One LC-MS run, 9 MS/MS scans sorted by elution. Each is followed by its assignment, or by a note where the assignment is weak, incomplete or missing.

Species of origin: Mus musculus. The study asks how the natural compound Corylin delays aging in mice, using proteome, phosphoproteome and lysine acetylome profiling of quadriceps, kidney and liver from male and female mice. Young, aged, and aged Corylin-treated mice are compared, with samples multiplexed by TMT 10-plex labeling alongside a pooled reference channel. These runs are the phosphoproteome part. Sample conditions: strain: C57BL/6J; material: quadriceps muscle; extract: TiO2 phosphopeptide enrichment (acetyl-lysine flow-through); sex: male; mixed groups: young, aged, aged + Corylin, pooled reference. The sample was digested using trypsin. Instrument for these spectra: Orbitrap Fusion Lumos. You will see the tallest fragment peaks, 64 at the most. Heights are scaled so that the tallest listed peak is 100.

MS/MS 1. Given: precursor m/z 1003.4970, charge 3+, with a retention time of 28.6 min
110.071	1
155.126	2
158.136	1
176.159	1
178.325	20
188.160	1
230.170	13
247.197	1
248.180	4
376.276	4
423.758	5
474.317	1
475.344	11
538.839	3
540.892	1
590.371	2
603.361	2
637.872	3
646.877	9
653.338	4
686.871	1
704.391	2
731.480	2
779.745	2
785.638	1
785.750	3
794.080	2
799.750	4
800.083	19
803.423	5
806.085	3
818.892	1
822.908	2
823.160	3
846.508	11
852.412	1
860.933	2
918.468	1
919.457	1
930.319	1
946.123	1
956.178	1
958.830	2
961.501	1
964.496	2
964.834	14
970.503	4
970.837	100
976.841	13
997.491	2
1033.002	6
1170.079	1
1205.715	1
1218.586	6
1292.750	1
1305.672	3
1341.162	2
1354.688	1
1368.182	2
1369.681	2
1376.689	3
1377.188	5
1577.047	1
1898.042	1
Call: (+229.16)-SGK(+229.16)N(+0.98)SQEDS(+79.97)EDSEEK(+229.16)DVK(+229.16)
Chance of being right: 0.90
Intensity explained: 59%
Cleavages seen: 11 of 17
Protein: Nuclear ubiquitous casein and cyclin-dependent kinase substrate 1 (Nucks1, Q80XU3)
Residues whose order the peaks leave open: S1-K3, S5-D8, S9-E10
Ions assigned:
110.071	1	unknown
155.126	2	unknown
158.136	1	unknown
176.159	1	unknown
178.325	20	unknown
188.160	1	unknown
230.170	13	whole tag
247.197	1	unknown
248.180	4	unknown
376.276	4	y1
423.758	5	b4(2+)
474.317	1	y4(2+)
475.344	11	y2
538.839	3	y5(2+)
540.892	1	unknown
590.371	2	y3
603.361	2	y6(2+)
637.872	3	y7-18(2+)
646.877	9	y7(2+)
653.338	4	b8(2+)
686.871	1	unknown
704.391	2	y8(2+)
731.480	2	b3
779.745	2	unknown
785.638	1	unknown
785.750	3	unknown
794.080	2	unknown
799.750	4	unknown
800.083	19	unknown
803.423	5	y10-98(2+)
806.085	3	unknown
818.892	1	unknown
822.908	2	unknown
823.160	3	unknown
846.508	11	b4
852.412	1	y10(2+)
860.933	2	y11-98(2+)
918.468	1	unknown
919.457	1	unknown
930.319	1	unknown
946.123	1	unknown
956.178	1	unknown
958.830	2	unknown
961.501	1	unknown
964.496	2	unknown
964.834	14	unknown
970.503	4	unknown
970.837	100	precursor-98(3+)
976.841	13	unknown
997.491	2	precursor-18(3+)
1033.002	6	y14-98(2+)
1170.079	1	unknown
1205.715	1	y6
1218.586	6	b16-98(2+)
1292.750	1	y7
1305.672	3	b8
1341.162	2	unknown
1354.688	1	unknown
1368.182	2	unknown
1369.681	2	unknown
1376.689	3	unknown
1377.188	5	unknown
1577.047	1	unknown
1898.042	1	unknown

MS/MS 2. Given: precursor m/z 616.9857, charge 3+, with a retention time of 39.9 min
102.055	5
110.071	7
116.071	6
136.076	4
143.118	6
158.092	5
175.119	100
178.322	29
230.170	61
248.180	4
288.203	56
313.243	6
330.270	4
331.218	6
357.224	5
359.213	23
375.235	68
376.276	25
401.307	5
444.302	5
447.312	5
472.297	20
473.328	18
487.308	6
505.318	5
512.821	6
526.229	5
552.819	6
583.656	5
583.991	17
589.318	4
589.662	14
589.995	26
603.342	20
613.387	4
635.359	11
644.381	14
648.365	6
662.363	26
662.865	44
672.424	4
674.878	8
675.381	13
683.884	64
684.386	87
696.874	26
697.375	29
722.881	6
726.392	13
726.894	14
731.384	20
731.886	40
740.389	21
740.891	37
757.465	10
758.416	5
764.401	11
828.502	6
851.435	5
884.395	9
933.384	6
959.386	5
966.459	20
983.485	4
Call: (+229.16)-EIYESDK(+229.16)C(+45.99)SIR via the M+2 peak
Chance of being right: 0.99
Intensity explained: 41%
Cleavages seen: 10 of 10
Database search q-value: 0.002
Protein: Titin (Ttn, A2ASS6)
Residues whose order the peaks leave open: none
Ions assigned:
102.055	5	immonium E
110.071	7	unknown
116.071	6	unknown
136.076	4	immonium Y
143.118	6	unknown
158.092	5	y1-17
175.119	100	y1
178.322	29	unknown
230.170	61	whole tag
248.180	4	unknown
288.203	56	y2
313.243	6	unknown
330.270	4	unknown
331.218	6	a1
357.224	5	y3-18
359.213	23	b1
375.235	68	y3
376.276	25	unknown
401.307	5	unknown
444.302	5	a2
447.312	5	unknown
472.297	20	b2
473.328	18	unknown
487.308	6	unknown
505.318	5	unknown
512.821	6	unknown
526.229	5	unknown
552.819	6	unknown
583.656	5	unknown
583.991	17	unknown
589.318	4	unknown
589.662	14	unknown
589.995	26	unknown
603.342	20	unknown
613.387	4	unknown
635.359	11	b3
644.381	14	unknown
648.365	6	unknown
662.363	26	b7(2+)
662.865	44	b7(2+)+i
672.424	4	unknown
674.878	8	unknown
675.381	13	unknown
683.884	64	unknown
684.386	87	unknown
696.874	26	unknown
697.375	29	unknown
722.881	6	unknown
726.392	13	unknown
726.894	14	unknown
731.384	20	unknown
731.886	40	unknown
740.389	21	unknown
740.891	37	unknown
757.465	10	unknown
758.416	5	unknown
764.401	11	b4
828.502	6	unknown
851.435	5	b5
884.395	9	unknown
933.384	6	unknown
959.386	5	unknown
966.459	20	b6
983.485	4	unknown

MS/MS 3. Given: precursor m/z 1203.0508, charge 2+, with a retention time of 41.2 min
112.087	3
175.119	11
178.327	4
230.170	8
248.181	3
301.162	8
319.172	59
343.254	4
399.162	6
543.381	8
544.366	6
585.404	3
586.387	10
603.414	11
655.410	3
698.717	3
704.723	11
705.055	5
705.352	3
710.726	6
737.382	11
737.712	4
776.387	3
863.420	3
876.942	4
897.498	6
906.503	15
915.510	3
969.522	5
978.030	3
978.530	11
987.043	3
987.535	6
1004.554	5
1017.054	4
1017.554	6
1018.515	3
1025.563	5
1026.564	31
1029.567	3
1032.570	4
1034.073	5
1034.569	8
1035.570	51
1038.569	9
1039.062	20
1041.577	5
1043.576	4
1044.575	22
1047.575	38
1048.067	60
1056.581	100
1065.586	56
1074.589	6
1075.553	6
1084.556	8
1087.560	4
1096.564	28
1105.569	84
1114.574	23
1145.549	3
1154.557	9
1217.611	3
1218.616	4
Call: (+229.16)-LSRS(+79.97)RT(+79.97)ASLT(+79.97)SAASIDGSR
Chance of being right: 0.30
Also possible: (+229.16)-LSRS(+79.97)RT(+79.97)AS(+79.97)LTSAASIDGSR 0.25; (+229.16)-LS(+79.97)RSRT(+79.97)ASLT(+79.97)SAASIDGSR 0.05; (+229.16)-LSRS(+79.97)RT(+79.97)ASLTS(+79.97)AASIDGSR 0.05
Ions assigned under the best match:
112.087	3	immonium R-17
175.119	11	y1
178.327	4	unknown
230.170	8	whole tag
248.181	3	unknown
301.162	8	y3-18
319.172	59	y3
343.254	4	b1
399.162	6	unknown
543.381	8	unknown
544.366	6	unknown
585.404	3	unknown
586.387	10	b3
603.414	11	unknown
655.410	3	b4-98
698.717	3	unknown
704.723	11	unknown
705.055	5	unknown
705.352	3	y7
710.726	6	unknown
737.382	11	unknown
737.712	4	unknown
776.387	3	y8
863.420	3	y9
876.942	4	unknown
897.498	6	unknown
906.503	15	unknown
915.510	3	unknown
969.522	5	unknown
978.030	3	unknown
978.530	11	unknown
987.043	3	unknown
987.535	6	unknown
1004.554	5	unknown
1017.054	4	unknown
1017.554	6	unknown
1018.515	3	unknown
1025.563	5	unknown
1026.564	31	unknown
1029.567	3	unknown
1032.570	4	unknown
1034.073	5	unknown
1034.569	8	unknown
1035.570	51	unknown
1038.569	9	unknown
1039.062	20	unknown
1041.577	5	unknown
1043.576	4	unknown
1044.575	22	unknown
1047.575	38	unknown
1048.067	60	unknown
1056.581	100	unknown
1065.586	56	unknown
1074.589	6	unknown
1075.553	6	unknown
1084.556	8	unknown
1087.560	4	unknown
1096.564	28	unknown
1105.569	84	unknown
1114.574	23	unknown
1145.549	3	unknown
1154.557	9	unknown
1217.611	3	y13-98
1218.616	4	y13-98+i

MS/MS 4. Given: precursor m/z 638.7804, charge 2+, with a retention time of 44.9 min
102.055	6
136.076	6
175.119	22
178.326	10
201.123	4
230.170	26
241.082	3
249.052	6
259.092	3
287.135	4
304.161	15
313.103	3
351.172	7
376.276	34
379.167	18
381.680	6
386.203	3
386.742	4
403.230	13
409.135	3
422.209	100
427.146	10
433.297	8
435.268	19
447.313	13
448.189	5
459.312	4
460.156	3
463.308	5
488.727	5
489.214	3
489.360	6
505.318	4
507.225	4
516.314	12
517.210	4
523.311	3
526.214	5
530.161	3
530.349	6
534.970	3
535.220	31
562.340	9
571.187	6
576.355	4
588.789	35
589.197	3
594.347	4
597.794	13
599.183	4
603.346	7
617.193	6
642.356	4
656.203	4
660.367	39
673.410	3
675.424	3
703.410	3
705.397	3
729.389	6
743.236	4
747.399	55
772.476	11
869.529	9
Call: (+229.16)-C(+45.99)C(+45.99)SGSLVER via the M+2 peak
Chance of being right: 0.99
Intensity explained: 34%
Cleavages seen: 8 of 8
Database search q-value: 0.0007
Protein: Albumin (Alb, P07724)
Residues whose order the peaks leave open: none
Ions assigned:
102.055	6	immonium E
136.076	6	unknown
175.119	22	y1
178.326	10	unknown
201.123	4	unknown
230.170	26	whole tag
241.082	3	unknown
249.052	6	unknown
259.092	3	unknown
287.135	4	y2-17
304.161	15	y2
313.103	3	unknown
351.172	7	a1
376.276	34	unknown
379.167	18	b1
381.680	6	unknown
386.203	3	y3-17
386.742	4	unknown
403.230	13	y3
409.135	3	unknown
422.209	100	unknown
427.146	10	unknown
433.297	8	unknown
435.268	19	unknown
447.313	13	unknown
448.189	5	unknown
459.312	4	unknown
460.156	3	unknown
463.308	5	unknown
488.727	5	unknown
489.214	3	unknown
489.360	6	unknown
505.318	4	unknown
507.225	4	unknown
516.314	12	y4
517.210	4	unknown
523.311	3	unknown
526.214	5	unknown
530.161	3	unknown
530.349	6	unknown
534.970	3	unknown
535.220	31	unknown
562.340	9	unknown
571.187	6	unknown
576.355	4	unknown
588.789	35	unknown
589.197	3	unknown
594.347	4	unknown
597.794	13	unknown
599.183	4	unknown
603.346	7	y5
617.193	6	unknown
642.356	4	y6-18
656.203	4	unknown
660.367	39	y6
673.410	3	unknown
675.424	3	unknown
703.410	3	unknown
705.397	3	unknown
729.389	6	y7-18
743.236	4	unknown
747.399	55	y7
772.476	11	unknown
869.529	9	unknown

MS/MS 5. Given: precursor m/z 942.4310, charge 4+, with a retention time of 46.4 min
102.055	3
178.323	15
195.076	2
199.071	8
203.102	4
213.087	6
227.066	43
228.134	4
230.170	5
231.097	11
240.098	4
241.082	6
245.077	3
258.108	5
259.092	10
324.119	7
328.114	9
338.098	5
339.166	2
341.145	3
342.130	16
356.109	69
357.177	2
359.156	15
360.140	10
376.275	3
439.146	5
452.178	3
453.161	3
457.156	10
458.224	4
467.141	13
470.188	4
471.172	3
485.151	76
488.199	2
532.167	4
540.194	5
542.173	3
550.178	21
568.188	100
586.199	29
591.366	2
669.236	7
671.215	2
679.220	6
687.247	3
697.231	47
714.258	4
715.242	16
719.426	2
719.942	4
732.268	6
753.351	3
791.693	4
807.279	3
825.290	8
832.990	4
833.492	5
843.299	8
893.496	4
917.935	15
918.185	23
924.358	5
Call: (+229.16)-SLDSEGTRAGEEDRGQLEDDAVY(+79.97)EDQSQK(+229.16) via the M+1 peak
Chance of being right: 0.25
Also possible: (+229.16)-S(+79.97)LDSEGTRAGEEDRGQLEDDAVYEDQSQK(+229.16) via the M+1 peak 0.20; (+229.16)-SLDS(+79.97)EGTRAGEEDRGQLEDDAVYEDQSQK(+229.16) via the M+1 peak 0.10
Ions assigned under the best match:
102.055	3	immonium E
178.323	15	unknown
195.076	2	unknown
199.071	8	unknown
203.102	4	unknown
213.087	6	unknown
227.066	43	unknown
228.134	4	unknown
230.170	5	whole tag
231.097	11	unknown
240.098	4	unknown
241.082	6	unknown
245.077	3	unknown
258.108	5	unknown
259.092	10	unknown
324.119	7	unknown
328.114	9	unknown
338.098	5	unknown
339.166	2	unknown
341.145	3	unknown
342.130	16	unknown
356.109	69	unknown
357.177	2	unknown
359.156	15	unknown
360.140	10	unknown
376.275	3	y1
439.146	5	unknown
452.178	3	unknown
453.161	3	unknown
457.156	10	unknown
458.224	4	unknown
467.141	13	unknown
470.188	4	unknown
471.172	3	unknown
485.151	76	unknown
488.199	2	unknown
532.167	4	unknown
540.194	5	unknown
542.173	3	unknown
550.178	21	unknown
568.188	100	unknown
586.199	29	unknown
591.366	2	y3
669.236	7	unknown
671.215	2	unknown
679.220	6	unknown
687.247	3	unknown
697.231	47	unknown
714.258	4	unknown
715.242	16	unknown
719.426	2	y4
719.942	4	unknown
732.268	6	unknown
753.351	3	unknown
791.693	4	unknown
807.279	3	unknown
825.290	8	unknown
832.990	4	unknown
833.492	5	unknown
843.299	8	unknown
893.496	4	unknown
917.935	15	unknown
918.185	23	unknown
924.358	5	unknown

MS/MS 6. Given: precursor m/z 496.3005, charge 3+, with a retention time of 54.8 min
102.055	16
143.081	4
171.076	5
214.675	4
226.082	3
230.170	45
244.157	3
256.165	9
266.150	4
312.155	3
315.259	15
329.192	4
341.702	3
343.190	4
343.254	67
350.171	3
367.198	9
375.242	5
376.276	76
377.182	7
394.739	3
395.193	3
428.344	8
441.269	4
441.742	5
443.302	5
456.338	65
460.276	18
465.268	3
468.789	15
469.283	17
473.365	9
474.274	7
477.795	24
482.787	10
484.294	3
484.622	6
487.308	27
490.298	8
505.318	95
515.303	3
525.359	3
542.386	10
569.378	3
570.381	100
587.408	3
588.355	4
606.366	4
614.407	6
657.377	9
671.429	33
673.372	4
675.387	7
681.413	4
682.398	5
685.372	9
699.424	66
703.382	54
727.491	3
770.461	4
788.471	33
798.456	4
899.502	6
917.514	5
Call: (+229.16)-LINELSTQ(-17.03)K(+229.16)
Chance of being right: 0.75
Ions assigned:
102.055	16	immonium E
143.081	4	unknown
171.076	5	unknown
214.675	4	unknown
226.082	3	unknown
230.170	45	whole tag
244.157	3	y2(2+)
256.165	9	unknown
266.150	4	unknown
312.155	3	unknown
315.259	15	a1
329.192	4	y4-18(2+)
341.702	3	unknown
343.190	4	unknown
343.254	67	b1
350.171	3	unknown
367.198	9	unknown
375.242	5	unknown
376.276	76	y1
377.182	7	unknown
394.739	3	y5(2+)
395.193	3	unknown
428.344	8	a2
441.269	4	unknown
441.742	5	unknown
443.302	5	unknown
456.338	65	b2
460.276	18	unknown
465.268	3	unknown
468.789	15	unknown
469.283	17	unknown
473.365	9	unknown
474.274	7	unknown
477.795	24	unknown
482.787	10	unknown
484.294	3	unknown
484.622	6	unknown
487.308	27	y2
490.298	8	precursor-18(3+)
505.318	95	unknown
515.303	3	unknown
525.359	3	unknown
542.386	10	a3
569.378	3	unknown
570.381	100	b3
587.408	3	unknown
588.355	4	y3
606.366	4	unknown
614.407	6	unknown
657.377	9	y4-18
671.429	33	a4
673.372	4	unknown
675.387	7	y4
681.413	4	b4-18
682.398	5	b4-17
685.372	9	unknown
699.424	66	b4
703.382	54	unknown
727.491	3	unknown
770.461	4	y5-18
788.471	33	y5
798.456	4	unknown
899.502	6	y6-18
917.514	5	y6

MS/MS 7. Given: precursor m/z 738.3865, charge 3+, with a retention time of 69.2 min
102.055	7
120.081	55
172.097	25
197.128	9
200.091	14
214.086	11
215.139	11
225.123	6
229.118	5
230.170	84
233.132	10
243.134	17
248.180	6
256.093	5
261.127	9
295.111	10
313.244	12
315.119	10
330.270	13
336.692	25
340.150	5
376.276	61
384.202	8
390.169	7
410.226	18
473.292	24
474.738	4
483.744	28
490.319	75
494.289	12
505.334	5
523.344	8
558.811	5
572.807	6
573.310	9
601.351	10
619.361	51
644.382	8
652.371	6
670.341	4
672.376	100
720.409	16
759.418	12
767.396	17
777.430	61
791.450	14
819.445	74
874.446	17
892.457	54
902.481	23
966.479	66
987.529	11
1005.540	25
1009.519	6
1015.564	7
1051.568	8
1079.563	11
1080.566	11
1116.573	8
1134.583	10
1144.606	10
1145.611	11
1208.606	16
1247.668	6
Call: (+229.16)-VDK(+100.02)FM(+15.99)IELDGTENK(+229.16)
Chance of being right: 0.90
Intensity explained: 85%
Cleavages seen: 11 of 13
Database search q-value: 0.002
Protein: Beta-enolase (Eno3, P21550)
Residues whose order the peaks leave open: V1-K3
Ions assigned:
102.055	7	immonium E
120.081	55	immonium F
172.097	25	unknown
197.128	9	unknown
200.091	14	unknown
214.086	11	unknown
215.139	11	internal IE-28
225.123	6	internal IE-18
229.118	5	internal LD
230.170	84	whole tag
233.132	10	internal M(+15.99)I-28
243.134	17	internal IE
248.180	6	unknown
256.093	5	unknown
261.127	9	internal M(+15.99)I
295.111	10	internal FM(+15.99)
313.244	12	unknown
315.119	10	unknown
330.270	13	unknown
336.692	25	b3(2+)
340.150	5	unknown
376.276	61	y1
384.202	8	unknown
390.169	7	internal M(+15.99)IE
410.226	18	b4(2+)
473.292	24	y2-17
474.738	4	b5-18(2+)
483.744	28	b5(2+)
490.319	75	y2
494.289	12	unknown
505.334	5	unknown
523.344	8	unknown
558.811	5	unknown
572.807	6	unknown
573.310	9	unknown
601.351	10	y3-18
619.361	51	y3
644.382	8	a3
652.371	6	unknown
670.341	4	unknown
672.376	100	b3
720.409	16	y4
759.418	12	y5-18
767.396	17	unknown
777.430	61	y5
791.450	14	a4
819.445	74	b4
874.446	17	y6-18
892.457	54	y6
902.481	23	b5-64
966.479	66	b5
987.529	11	y7-18
1005.540	25	y7
1009.519	6	unknown
1015.564	7	b6-64
1051.568	8	a6
1079.563	11	b6
1080.566	11	b6+i
1116.573	8	y8-18
1134.583	10	y8
1144.606	10	b7-64
1145.611	11	b7-64+i
1208.606	16	b7
1247.668	6	y9

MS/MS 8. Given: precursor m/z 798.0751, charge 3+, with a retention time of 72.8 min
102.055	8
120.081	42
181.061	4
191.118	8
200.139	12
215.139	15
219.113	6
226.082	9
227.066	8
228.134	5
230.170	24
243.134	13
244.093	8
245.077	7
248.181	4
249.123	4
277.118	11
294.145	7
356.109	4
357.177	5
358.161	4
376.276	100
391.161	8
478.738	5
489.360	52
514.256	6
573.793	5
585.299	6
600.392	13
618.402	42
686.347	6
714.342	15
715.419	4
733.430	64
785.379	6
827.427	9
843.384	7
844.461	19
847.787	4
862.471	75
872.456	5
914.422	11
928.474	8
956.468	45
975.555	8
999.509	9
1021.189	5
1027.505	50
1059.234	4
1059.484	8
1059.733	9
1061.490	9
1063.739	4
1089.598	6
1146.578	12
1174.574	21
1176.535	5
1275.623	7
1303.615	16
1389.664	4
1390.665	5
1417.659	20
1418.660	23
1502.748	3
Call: (+229.16)-IQNNWS(-18.01)YGENIEDELK(+229.16)
Chance of being right: 0.25
Also possible: (+229.16)-IQNNWS(-18.01)YGENIDEELK(+229.16) 0.10
Ions assigned under the best match:
102.055	8	immonium E
120.081	42	unknown
181.061	4	unknown
191.118	8	unknown
200.139	12	internal NI-28
215.139	15	internal IE-28
219.113	6	unknown
226.082	9	internal EN-18
227.066	8	internal ED-18
228.134	5	internal NI
230.170	24	whole tag
243.134	13	internal IE
244.093	8	internal EN
245.077	7	internal ED
248.181	4	unknown
249.123	4	unknown
277.118	11	unknown
294.145	7	unknown
356.109	4	unknown
357.177	5	internal ENI
358.161	4	internal IED
376.276	100	y1
391.161	8	unknown
478.738	5	unknown
489.360	52	y2
514.256	6	unknown
573.793	5	unknown
585.299	6	unknown
600.392	13	y3-18
618.402	42	y3
686.347	6	unknown
714.342	15	unknown
715.419	4	y4-18
733.430	64	y4
785.379	6	unknown
827.427	9	unknown
843.384	7	unknown
844.461	19	y5-18
847.787	4	unknown
862.471	75	y5
872.456	5	unknown
914.422	11	unknown
928.474	8	unknown
956.468	45	unknown
975.555	8	y6
999.509	9	unknown
1021.189	5	unknown
1027.505	50	unknown
1059.234	4	unknown
1059.484	8	unknown
1059.733	9	unknown
1061.490	9	unknown
1063.739	4	unknown
1089.598	6	y7
1146.578	12	unknown
1174.574	21	b8
1176.535	5	unknown
1275.623	7	a9
1303.615	16	b9
1389.664	4	unknown
1390.665	5	unknown
1417.659	20	b10
1418.660	23	b10+i
1502.748	3	unknown

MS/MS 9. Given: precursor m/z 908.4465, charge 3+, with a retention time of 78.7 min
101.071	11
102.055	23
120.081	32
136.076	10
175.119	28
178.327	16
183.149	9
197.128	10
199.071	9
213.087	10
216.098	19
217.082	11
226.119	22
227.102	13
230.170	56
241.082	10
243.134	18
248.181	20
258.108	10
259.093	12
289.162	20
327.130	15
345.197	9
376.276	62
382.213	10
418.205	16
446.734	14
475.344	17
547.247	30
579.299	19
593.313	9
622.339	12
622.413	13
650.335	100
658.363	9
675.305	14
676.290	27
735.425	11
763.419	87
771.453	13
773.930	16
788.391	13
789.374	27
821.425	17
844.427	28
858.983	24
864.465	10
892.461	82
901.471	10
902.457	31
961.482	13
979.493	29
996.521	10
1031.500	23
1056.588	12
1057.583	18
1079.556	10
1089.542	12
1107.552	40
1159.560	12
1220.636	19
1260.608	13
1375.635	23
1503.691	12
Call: (+229.16)-DFSALESQLQDTQELLQ(+0.98)EENR
Chance of being right: 0.95
Intensity explained: 68%
Cleavages seen: 19 of 20
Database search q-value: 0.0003
Protein: Myosin-9 (Myh9, Q8VDD5)
Residues whose order the peaks leave open: F2-S3
Ions assigned:
101.071	11	immonium Q
102.055	23	immonium E
120.081	32	immonium F
136.076	10	unknown
175.119	28	y1
178.327	16	unknown
183.149	9	unknown
197.128	10	unknown
199.071	9	internal ES-18
213.087	10	unknown
216.098	19	internal SQ
217.082	11	internal ES
226.119	22	unknown
227.102	13	unknown
230.170	56	whole tag
241.082	10	internal Q(+0.98)E-18
243.134	18	internal LE
248.181	20	unknown
258.108	10	internal QE
259.093	12	internal Q(+0.98)E
289.162	20	y2
327.130	15	unknown
345.197	9	b1
376.276	62	unknown
382.213	10	unknown
418.205	16	y3
446.734	14	unknown
475.344	17	unknown
547.247	30	y4
579.299	19	b3
593.313	9	unknown
622.339	12	a4
622.413	13	unknown
650.335	100	b4
658.363	9	unknown
675.305	14	unknown
676.290	27	y5
735.425	11	a5
763.419	87	b5
771.453	13	unknown
773.930	16	unknown
788.391	13	unknown
789.374	27	y6
821.425	17	unknown
844.427	28	unknown
858.983	24	unknown
864.465	10	a6
892.461	82	b6
901.471	10	unknown
902.457	31	y7
961.482	13	b7-18
979.493	29	b7
996.521	10	unknown
1031.500	23	y8
1056.588	12	unknown
1057.583	18	unknown
1079.556	10	a8
1089.542	12	b8-18
1107.552	40	b8
1159.560	12	y9
1220.636	19	b9
1260.608	13	y10
1375.635	23	y11
1503.691	12	y12